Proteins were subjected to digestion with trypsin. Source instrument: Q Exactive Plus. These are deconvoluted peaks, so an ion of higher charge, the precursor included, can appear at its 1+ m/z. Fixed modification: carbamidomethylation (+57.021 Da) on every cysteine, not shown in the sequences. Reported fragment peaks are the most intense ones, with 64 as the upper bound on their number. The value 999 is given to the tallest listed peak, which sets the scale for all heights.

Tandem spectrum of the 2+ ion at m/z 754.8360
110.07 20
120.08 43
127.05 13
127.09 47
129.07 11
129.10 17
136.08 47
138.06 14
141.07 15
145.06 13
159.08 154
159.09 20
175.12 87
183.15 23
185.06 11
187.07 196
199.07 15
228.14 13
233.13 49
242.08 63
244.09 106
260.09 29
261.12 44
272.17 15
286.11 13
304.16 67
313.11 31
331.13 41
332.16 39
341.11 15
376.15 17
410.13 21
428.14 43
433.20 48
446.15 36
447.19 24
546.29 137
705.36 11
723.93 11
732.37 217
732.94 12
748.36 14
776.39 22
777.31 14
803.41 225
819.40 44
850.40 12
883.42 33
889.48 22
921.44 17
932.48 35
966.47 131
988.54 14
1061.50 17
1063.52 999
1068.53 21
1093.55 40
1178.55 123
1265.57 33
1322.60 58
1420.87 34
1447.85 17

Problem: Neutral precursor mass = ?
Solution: The value is 1507.657 Da, the product of (m/z − 1.00728) and 2.

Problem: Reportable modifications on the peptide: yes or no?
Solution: No, none.

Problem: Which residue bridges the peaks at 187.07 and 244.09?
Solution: Measured gap 57.02 versus residue mass 57.02: a match to glycine (G).

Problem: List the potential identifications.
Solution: DAGSDPYAWLEER
Reliability: 0.99

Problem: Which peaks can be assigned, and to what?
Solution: internal GS-H2O = 127.05 | internal AG = 129.07 | Y immonium = 136.08 | internal GS = 145.06 | a2 = 159.08 | W immonium = 159.09 | y1 = 175.12 | b2 = 187.07 | internal PY-CO = 233.13 | internal GSD-H2O = 242.08 | b3 = 244.09 | internal GSD = 260.09 | internal PY = 261.12 | y2 = 304.16 | b4-H2O = 313.11 | b4 = 331.13 | internal PYA = 332.16 | internal DPY = 376.15 | b5-H2O = 428.14 | y3 = 433.20 | b5 = 446.15 | internal DPYA = 447.19 | y4 = 546.29 | y5 = 732.37 | y6 = 803.41 | y7 = 966.47 | y8 = 1063.52 | y9 = 1178.55 | y10 = 1265.57 | y11 = 1322.60

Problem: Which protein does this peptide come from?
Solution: S9 family peptidase (F7R07_20380, A0A1S1C0F1), residues 12 to 24 (not unique: other genes encoding it, 6).

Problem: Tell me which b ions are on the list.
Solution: b2, b3, b4 and b5.

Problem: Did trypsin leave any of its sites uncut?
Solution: No site was missed.